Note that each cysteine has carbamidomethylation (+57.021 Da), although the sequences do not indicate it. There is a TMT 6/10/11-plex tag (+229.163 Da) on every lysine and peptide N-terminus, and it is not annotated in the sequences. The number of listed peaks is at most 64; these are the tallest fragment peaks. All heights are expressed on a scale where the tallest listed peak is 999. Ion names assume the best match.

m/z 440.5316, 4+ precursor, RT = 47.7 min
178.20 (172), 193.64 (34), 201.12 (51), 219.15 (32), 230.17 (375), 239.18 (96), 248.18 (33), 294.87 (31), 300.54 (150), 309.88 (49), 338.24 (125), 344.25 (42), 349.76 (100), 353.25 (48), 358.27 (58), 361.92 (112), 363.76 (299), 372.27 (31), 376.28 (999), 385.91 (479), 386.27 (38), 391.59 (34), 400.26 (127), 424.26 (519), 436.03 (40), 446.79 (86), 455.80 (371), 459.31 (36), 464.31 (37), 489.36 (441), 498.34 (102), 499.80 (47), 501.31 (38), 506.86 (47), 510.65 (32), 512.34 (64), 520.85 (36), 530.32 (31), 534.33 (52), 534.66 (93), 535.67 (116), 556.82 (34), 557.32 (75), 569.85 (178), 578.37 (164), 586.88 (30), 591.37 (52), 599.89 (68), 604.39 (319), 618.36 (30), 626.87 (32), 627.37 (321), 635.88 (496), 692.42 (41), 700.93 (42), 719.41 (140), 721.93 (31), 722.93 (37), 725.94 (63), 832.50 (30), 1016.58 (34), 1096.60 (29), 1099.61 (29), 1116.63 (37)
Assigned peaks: 376.28 -> y1 | 489.36 -> y2 | 604.39 -> y3 | 719.41 -> y4 | 832.50 -> y5 | 1016.58 -> y7 | 386.27 -> b1 | 193.64 -> b1 2+ | 372.27 -> b2 2+ | 464.31 -> b4 2+ | 309.88 -> b4 3+ | 520.85 -> b5 2+ | 578.37 -> b6 2+ | 385.91 -> b6 3+ | 635.88 -> b7 2+ | 424.26 -> b7 3+ | 692.42 -> b8 2+ | 363.76 -> b2-NH3 2+ | 455.80 -> b4-NH3 2+ | 512.34 -> b5-NH3 2+ | 569.85 -> b6-NH3 2+ | 626.87 -> b7-H2O 2+ | 627.37 -> b7-NH3 2+ | 436.03 -> p-H2O 4+ | 201.12 -> internal-SL | 230.17 -> tag ion
Peptide call: RKPSLDDLK
Est. probability: 0.99
PTMs: only the fixed ones
Calculated mass: 1758.0972 Da
Share of listed intensity explained: 70%
Cleavages seen: 7 of 8
Neutral mass: 1758.097 Da
Order not shown by the fragments: P3-S4

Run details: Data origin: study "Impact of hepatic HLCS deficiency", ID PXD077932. The analysed material came from Mus musculus. Recorded for this sample: run type: fraction series; material: liver; genotype: Hlcs floxed; time: 24 h fasted; tmt mix: eGFP-injected control and iCre-injected Hlcs liver knockout; fraction: 11. Enzymatic digestion was performed using trypsin. Fragmentation was carried out by HCD, with Orbitrap Fusion Lumos as the instrument.